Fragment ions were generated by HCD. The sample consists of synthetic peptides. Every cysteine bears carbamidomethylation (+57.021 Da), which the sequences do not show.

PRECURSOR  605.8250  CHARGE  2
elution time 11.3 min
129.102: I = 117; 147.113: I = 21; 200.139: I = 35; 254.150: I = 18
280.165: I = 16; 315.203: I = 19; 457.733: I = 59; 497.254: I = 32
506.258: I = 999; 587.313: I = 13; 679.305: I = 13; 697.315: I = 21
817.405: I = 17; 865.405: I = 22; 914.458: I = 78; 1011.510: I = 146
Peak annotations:
mz,ion
147.113,y1
315.203,y3
587.313,y7
817.405,y9
914.458,y10
457.733,y10 2+
1011.510,y11
506.258,y11 2+
200.139,b2
497.254,b11 2+
129.102,y1-H2O
280.165,b3-NH3
Ranking:
1. AKPPTEGAGSPAK (99%)
Modifications: none
Molecular formula: C52H87N15O18
Calculated mass: 1209.6354 Da
Observed mass: 1209.635 Da